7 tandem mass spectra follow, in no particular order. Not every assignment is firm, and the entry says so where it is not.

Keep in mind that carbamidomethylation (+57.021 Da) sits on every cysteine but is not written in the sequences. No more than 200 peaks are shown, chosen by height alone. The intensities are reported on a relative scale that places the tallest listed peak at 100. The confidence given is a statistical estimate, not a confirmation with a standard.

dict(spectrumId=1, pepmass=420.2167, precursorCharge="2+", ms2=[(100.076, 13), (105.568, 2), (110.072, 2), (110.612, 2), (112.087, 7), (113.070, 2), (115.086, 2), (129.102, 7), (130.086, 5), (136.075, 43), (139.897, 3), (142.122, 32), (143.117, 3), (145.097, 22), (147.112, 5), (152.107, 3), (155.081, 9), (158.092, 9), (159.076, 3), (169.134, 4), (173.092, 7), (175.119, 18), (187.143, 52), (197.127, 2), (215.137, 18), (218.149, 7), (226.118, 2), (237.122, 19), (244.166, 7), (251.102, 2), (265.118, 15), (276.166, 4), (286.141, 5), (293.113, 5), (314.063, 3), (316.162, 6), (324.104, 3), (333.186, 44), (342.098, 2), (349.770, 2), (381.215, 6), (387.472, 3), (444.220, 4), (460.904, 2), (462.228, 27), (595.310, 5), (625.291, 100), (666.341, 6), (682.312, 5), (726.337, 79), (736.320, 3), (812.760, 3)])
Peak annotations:
imm(Y) 136.075
a2 145.097
b2-H2O 155.081
b2 173.092
y2 218.149
y1-H2O 129.102
y3 381.215
y6 666.341
y5 595.310
y1-NH3 130.086
y1 147.112
b3-H2O 226.118
Possible peptides: {"ATAVDYAK via the M+1 peak": "more likely than not"}
Measured neutral mass: 838.419 Da (M+1 peak)

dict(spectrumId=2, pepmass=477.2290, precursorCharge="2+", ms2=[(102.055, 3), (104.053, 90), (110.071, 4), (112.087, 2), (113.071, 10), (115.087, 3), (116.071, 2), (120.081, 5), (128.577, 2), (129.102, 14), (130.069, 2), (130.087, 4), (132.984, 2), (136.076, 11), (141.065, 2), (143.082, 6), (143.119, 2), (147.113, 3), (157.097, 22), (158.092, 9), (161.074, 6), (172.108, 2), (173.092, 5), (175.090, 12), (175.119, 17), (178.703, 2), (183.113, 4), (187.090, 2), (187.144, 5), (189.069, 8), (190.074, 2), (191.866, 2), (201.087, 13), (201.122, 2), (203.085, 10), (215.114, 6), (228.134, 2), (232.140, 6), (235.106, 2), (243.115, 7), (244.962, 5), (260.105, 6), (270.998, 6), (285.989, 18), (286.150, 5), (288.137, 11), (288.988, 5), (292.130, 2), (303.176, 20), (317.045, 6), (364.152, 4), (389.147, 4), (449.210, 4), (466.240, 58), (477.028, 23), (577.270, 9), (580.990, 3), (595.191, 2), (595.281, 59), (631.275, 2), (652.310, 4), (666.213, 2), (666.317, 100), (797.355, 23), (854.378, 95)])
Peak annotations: none
Possible peptides: none found
Measured neutral mass: 952.443 Da

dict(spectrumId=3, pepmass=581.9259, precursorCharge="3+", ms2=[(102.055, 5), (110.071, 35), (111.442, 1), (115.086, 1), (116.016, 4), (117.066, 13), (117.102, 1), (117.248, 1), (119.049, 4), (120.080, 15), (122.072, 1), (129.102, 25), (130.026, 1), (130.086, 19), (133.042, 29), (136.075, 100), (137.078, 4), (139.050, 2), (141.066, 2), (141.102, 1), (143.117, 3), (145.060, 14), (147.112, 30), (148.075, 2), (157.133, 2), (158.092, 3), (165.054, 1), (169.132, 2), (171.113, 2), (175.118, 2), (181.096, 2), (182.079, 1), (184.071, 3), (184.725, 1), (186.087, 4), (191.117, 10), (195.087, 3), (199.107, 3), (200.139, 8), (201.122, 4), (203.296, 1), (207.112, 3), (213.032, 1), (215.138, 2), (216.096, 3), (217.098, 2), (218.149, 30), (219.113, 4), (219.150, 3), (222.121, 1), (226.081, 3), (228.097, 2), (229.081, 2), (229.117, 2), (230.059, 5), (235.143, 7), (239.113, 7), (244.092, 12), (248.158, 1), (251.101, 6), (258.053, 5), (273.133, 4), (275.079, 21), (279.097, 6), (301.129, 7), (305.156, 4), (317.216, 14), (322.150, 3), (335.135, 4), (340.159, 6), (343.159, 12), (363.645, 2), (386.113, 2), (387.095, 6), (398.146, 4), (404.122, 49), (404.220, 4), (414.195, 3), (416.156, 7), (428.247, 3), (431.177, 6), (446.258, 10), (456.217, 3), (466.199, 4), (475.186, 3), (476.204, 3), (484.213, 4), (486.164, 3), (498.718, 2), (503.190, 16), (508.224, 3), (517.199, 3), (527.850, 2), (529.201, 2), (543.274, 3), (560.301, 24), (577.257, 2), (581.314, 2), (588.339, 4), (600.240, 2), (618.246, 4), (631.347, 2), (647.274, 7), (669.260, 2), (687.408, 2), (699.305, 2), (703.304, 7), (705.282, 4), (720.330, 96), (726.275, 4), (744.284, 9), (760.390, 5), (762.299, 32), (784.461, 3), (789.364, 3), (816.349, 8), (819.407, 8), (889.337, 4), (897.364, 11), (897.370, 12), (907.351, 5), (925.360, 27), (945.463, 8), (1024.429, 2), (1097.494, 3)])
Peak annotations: none
Possible peptides: unknown
Measured neutral mass: 1742.756 Da

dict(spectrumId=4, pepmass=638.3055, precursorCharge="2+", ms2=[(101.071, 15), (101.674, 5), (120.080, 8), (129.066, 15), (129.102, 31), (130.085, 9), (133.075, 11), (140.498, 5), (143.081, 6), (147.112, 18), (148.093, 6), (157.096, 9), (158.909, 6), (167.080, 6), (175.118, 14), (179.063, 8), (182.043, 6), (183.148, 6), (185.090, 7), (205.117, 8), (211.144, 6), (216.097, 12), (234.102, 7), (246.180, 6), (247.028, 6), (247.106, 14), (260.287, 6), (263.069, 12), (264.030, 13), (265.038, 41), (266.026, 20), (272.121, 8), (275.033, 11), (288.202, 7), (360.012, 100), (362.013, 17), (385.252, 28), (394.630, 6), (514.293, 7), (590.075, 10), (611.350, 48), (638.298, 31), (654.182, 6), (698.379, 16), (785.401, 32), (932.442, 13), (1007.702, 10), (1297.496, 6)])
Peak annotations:
y5 611.350
y7 785.401
y3 385.252
y6 698.379
a2 101.071
b2 129.066
y1 175.118
y8 932.442
int GVD 272.121
y4 514.293
y2 288.202
Possible peptides: {"AGVDM(+15.99)SSPEPIR via the M+1 peak": "almost certain"}
Molecular formula: C52H87N15O20S | Calculated mass: 1273.5973 Da | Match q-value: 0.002 | Measured neutral mass: 1274.596 Da (M+1 peak) | Order not shown by the fragments: A1-G2, V3-D4

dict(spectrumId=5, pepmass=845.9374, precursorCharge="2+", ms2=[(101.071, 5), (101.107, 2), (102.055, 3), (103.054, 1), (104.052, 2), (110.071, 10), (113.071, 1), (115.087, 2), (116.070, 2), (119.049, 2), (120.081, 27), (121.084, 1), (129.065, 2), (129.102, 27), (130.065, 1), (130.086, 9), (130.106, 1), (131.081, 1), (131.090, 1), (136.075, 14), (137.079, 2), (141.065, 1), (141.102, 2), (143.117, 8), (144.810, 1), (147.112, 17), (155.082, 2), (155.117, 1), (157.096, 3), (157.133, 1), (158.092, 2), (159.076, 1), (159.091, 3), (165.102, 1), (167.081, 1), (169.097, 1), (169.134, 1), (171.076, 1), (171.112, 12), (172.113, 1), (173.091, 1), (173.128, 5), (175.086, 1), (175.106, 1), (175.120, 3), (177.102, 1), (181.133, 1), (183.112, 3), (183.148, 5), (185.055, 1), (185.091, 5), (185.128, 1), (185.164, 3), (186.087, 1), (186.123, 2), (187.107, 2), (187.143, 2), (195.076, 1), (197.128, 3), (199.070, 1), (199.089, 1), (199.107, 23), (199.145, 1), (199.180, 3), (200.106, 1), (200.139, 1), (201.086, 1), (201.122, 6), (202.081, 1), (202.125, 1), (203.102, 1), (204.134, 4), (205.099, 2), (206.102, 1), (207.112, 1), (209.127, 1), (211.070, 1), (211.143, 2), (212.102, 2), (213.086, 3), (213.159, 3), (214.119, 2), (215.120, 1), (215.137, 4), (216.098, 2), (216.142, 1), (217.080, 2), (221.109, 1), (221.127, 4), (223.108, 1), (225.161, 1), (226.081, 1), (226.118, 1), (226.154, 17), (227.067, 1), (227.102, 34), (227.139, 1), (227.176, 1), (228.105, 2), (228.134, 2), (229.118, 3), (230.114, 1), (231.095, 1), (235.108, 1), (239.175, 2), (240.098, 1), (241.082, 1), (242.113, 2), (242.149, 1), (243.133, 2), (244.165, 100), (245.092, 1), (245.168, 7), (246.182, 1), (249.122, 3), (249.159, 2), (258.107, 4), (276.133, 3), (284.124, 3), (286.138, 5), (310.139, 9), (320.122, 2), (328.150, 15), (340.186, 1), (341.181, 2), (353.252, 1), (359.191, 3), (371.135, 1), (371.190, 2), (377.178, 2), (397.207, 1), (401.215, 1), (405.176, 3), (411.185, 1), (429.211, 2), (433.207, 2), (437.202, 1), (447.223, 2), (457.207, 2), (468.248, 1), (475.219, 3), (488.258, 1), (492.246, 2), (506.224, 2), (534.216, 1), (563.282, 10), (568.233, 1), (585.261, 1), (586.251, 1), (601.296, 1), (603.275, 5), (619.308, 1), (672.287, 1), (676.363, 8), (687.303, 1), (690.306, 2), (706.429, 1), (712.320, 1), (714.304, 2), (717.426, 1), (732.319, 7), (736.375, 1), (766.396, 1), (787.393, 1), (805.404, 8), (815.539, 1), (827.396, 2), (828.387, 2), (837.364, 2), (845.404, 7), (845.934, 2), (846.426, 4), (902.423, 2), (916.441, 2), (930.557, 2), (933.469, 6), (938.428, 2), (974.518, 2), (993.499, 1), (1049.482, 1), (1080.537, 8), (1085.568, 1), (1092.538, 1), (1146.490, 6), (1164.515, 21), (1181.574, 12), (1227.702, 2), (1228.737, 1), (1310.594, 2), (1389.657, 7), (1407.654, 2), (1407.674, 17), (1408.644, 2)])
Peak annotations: none
Possible peptides: no reliable match
Measured neutral mass: 1689.860 Da

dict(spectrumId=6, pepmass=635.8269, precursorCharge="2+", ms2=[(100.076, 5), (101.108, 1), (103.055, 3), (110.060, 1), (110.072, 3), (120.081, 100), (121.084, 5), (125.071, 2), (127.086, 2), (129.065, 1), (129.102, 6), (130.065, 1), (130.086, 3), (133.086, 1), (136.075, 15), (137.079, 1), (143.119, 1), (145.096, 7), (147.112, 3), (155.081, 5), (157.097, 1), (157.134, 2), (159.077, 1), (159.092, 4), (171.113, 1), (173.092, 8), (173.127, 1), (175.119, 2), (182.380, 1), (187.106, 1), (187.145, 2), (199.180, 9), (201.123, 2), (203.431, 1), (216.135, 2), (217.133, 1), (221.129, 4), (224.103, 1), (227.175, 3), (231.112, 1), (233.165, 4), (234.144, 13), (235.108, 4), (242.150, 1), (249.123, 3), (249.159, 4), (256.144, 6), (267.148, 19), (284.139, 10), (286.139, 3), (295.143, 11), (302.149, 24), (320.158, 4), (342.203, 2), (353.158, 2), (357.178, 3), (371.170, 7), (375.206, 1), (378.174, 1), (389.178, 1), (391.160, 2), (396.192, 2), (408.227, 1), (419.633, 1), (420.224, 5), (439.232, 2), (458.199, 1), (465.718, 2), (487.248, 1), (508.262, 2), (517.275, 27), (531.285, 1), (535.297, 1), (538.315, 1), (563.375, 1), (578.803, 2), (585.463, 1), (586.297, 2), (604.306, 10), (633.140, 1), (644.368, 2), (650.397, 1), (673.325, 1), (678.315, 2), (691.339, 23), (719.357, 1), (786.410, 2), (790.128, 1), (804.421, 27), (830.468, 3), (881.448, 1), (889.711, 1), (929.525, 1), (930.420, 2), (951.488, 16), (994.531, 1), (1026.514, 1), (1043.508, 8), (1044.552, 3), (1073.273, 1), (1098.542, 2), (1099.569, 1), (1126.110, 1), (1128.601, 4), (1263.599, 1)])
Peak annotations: none
Possible peptides: no reliable match
Measured neutral mass: 1269.639 Da

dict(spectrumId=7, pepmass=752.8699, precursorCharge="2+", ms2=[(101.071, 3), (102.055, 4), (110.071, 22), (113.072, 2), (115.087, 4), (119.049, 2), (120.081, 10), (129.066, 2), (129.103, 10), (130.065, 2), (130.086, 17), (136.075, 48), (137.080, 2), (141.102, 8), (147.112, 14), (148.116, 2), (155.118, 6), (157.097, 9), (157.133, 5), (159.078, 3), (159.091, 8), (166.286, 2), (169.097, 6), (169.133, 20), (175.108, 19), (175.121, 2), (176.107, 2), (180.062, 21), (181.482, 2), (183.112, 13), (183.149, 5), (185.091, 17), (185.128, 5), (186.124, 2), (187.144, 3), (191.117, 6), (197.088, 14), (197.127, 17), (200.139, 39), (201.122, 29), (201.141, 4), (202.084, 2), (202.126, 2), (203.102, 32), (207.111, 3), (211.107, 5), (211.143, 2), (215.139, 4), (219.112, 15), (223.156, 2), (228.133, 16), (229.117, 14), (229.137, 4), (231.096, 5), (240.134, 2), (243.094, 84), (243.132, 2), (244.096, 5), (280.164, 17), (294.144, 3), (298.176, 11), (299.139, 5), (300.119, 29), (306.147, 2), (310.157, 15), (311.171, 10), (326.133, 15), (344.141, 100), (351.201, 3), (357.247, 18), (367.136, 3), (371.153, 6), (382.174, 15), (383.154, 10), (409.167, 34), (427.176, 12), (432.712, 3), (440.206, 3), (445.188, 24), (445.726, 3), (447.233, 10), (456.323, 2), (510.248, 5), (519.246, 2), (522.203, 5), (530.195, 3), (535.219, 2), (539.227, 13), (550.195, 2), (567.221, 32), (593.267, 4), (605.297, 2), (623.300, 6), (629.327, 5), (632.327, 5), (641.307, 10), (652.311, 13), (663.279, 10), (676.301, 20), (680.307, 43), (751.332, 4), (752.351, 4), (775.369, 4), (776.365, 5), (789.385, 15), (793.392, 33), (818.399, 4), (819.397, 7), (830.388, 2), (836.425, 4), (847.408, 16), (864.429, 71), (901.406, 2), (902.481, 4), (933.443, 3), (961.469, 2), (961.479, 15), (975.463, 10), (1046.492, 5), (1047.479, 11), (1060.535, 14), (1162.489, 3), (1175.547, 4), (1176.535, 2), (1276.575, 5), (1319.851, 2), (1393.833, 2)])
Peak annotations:
imm(Y) 136.075
a2 200.139
imm(H) 110.071
y6 676.301
y1-NH3 130.086
b2 228.133
y7 789.385
y1 147.112
y8 975.463
y3 447.233
y1-H2O 129.103
b3-H2O 311.171
imm(W) 159.091
b2-NH3 211.107
y9 1046.492
b2 isotope 229.137
imm(E) 102.055
y10 1175.547
a2 isotope 201.141
b11-H2O 1176.535
imm(Y) isotope 137.080
y1 isotope 148.116
Possible peptides: {"NITEAWLGGDHYK via the M+1 peak": "highly likely"}
Molecular formula: C68H98N18O21 | Calculated mass: 1502.7154 Da | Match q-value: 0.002 | Measured neutral mass: 1503.725 Da (M+1 peak) | Order not shown by the fragments: N1-I2, G8-D10, H11-Y12

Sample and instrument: The peptides come from proteins digested with trypsin. Tandem mass spectra were obtained on Q Exactive. Charge deconvolution was applied to those fragments whose charge was readable.